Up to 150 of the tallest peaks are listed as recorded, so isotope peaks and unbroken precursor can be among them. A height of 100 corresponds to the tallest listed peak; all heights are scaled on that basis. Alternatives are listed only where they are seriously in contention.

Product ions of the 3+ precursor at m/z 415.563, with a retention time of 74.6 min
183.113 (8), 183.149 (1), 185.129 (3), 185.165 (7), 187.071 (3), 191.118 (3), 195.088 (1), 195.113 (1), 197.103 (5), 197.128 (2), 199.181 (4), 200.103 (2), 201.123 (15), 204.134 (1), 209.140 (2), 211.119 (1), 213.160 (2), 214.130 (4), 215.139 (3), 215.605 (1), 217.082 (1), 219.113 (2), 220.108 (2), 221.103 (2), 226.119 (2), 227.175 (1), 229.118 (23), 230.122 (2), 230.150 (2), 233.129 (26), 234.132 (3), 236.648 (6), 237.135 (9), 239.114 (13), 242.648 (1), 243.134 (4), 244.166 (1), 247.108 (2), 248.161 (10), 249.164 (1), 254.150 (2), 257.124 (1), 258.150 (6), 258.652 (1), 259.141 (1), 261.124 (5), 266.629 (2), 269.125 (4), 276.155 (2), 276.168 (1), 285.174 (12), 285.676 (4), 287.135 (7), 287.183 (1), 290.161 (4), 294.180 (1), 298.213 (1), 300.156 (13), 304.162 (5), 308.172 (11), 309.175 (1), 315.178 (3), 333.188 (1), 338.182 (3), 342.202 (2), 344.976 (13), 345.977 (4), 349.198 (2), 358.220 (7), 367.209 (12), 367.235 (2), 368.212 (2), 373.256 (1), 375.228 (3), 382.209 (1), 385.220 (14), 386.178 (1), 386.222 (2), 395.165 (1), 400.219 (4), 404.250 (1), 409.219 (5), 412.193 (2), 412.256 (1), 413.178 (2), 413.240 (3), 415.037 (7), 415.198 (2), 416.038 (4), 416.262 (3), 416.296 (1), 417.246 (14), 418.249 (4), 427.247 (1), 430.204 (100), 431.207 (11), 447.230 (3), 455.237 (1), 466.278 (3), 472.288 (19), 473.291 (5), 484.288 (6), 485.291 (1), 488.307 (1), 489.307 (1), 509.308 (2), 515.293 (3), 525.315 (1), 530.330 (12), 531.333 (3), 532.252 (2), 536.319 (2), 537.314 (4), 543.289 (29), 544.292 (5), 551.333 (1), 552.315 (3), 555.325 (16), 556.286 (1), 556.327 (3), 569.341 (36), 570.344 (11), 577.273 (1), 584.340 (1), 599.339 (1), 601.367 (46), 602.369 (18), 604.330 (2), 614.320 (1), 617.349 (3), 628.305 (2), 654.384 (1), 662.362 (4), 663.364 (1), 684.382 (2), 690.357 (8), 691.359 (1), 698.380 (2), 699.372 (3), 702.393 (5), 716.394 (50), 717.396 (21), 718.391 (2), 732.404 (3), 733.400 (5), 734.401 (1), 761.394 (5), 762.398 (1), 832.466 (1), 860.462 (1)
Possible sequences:
1) GRTDIFAVHTK, probability 0.99
Chemical formula: C55H89N17O16
Bonds covered: 8 of 10
Species: Chlorobaculum tepidum
Order not fixed by the main ion series: G1-R2, T10-K11
Fragment annotation: 248.161 -> y2, 385.220 -> y3, 484.288 -> y4, 242.648 -> y4^2, 555.325 -> y5, 702.393 -> y6, 214.130 -> b2, 315.178 -> b3, 430.204 -> b4, 215.605 -> b4^2, 543.289 -> b5, 690.357 -> b6, 761.394 -> b7, 860.462 -> b8, 230.150 -> y2-H2O, 367.209 -> y3-H2O, 466.278 -> y4-H2O, 537.314 -> y5-H2O, 684.382 -> y6-H2O, 197.103 -> b2-NH3, 412.193 -> b4-H2O, 413.178 -> b4-NH3, 287.183 -> a3, 515.293 -> a5, 662.362 -> a6, 733.400 -> a7, 832.466 -> a8, 308.172 -> int. AVH, 338.182 -> int. VHT, 409.219 -> int. AVHT, 455.237 -> int. FAVH, 249.164 -> y2 isotope, 309.175 -> int. AVH isotope, 368.212 -> y3-H2O isotope, 386.222 -> y3 isotope, 431.207 -> b4 isotope, 485.291 -> y4 isotope, 544.292 -> b5 isotope, 556.327 -> y5 isotope, 663.364 -> a6 isotope, 691.359 -> b6 isotope, 734.401 -> a7 isotope, 762.398 -> b7 isotope
Likely co-fragmented peptide: IDALIER [z=2] - 229.118 -> b2, 300.156 -> b3, 304.162 -> y2, 413.240 -> b4, 417.246 -> y3, 530.330 -> y4, 601.367 -> y5, 716.394 -> y6

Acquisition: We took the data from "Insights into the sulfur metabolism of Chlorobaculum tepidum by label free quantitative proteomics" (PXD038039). Sample species: Chlorobaculum tepidum TLS. Conditions of this sample: material: whole cell lysate; time: 20 hours post incubation. The proteins had been digested by trypsin. Tandem mass spectra were obtained by HCD.